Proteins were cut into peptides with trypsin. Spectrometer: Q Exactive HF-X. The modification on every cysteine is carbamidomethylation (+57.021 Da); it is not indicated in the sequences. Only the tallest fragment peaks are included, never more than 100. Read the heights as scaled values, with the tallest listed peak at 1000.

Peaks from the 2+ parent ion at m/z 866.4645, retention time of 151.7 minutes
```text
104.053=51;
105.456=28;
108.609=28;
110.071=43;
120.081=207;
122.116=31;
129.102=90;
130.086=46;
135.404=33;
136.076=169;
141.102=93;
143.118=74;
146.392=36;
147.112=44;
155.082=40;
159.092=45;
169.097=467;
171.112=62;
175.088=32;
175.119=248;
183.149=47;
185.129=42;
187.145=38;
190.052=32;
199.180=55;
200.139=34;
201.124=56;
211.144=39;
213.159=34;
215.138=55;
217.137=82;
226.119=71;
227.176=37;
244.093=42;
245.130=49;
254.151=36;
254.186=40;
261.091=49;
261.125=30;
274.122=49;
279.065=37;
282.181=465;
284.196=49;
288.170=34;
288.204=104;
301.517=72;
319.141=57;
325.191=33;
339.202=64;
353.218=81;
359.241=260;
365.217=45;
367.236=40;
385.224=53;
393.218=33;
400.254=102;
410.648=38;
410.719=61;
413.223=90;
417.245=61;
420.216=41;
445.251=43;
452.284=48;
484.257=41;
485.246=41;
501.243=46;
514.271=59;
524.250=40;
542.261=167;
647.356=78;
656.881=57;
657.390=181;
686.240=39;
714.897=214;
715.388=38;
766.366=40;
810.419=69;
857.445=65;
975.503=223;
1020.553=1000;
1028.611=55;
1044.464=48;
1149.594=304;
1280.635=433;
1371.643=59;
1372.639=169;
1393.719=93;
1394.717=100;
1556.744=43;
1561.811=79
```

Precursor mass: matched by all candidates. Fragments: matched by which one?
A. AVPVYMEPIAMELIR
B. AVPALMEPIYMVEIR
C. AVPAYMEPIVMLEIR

B fits best. How many b and y ions does each candidate match? 5 for A, 13 for B and 7 for C.

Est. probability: 0.99
Peak annotations: 1020.553: y8; 282.181: PAL internal; 1280.635: y10; 1149.594: y9; 175.119: y1; 136.076: immonium Y; 542.261: PALME internal; 288.204: y2; 1394.717: y11 iso1; 1393.719: y11; 413.223: PALM internal; 1561.811: y13; 647.356: y5; 143.118: a2; 810.419: y6; 339.202: b4; 171.112: b2; 417.245: y3; 104.053: immonium M; 452.284: b5